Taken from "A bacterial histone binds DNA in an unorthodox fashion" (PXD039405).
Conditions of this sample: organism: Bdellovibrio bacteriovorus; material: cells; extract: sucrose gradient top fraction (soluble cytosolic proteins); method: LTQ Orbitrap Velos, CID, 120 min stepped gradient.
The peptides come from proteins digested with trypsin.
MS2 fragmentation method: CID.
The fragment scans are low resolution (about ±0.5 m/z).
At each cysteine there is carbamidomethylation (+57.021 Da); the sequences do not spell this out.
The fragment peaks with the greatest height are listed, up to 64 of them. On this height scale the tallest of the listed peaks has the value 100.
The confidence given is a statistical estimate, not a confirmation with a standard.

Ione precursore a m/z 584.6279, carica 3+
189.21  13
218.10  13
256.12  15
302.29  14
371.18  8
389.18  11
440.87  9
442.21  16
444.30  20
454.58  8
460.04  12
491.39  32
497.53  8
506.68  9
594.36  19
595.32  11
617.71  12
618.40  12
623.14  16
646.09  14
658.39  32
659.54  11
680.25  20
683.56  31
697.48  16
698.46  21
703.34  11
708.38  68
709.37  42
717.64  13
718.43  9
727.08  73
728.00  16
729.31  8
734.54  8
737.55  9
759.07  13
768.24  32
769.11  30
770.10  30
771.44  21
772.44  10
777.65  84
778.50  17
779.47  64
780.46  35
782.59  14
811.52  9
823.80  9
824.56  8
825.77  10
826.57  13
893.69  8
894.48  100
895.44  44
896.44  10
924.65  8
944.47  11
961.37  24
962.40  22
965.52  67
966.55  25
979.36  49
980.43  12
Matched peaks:
218.10	y2 +AK
444.30	y4 +PE
658.39	y6 +TI
771.44	y7 +L
454.58	y8^2+ +H
617.71	y10^2+ +YY
683.56	y11^2+ +M
727.08	y12^2+ +S
777.65	y13^2+ +T
491.39	b8^2+
703.34	b12^2+
768.24	b13^2+ +E
759.07	b13-H2O^2+
659.54	y6 iso1
772.44	y7 iso1
Best match: TPTSMYYHLTIPEAK
Confidence: confident, 99%
Mods: none
Molecular formula: C80H122N18O24S
Calculated mass: 1750.8600 Da
Mass error: +1.1 ppm
Matched intensity: 28%
Cleavages seen: 10 of 14
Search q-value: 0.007
Protein: Uncharacterized protein (B9G79_17260, A0A1Z3NDP9)
Protein's organism: Bdellovibrio bacteriovorus
Order taken from the database: T1-P2, T10-I11, A14-K15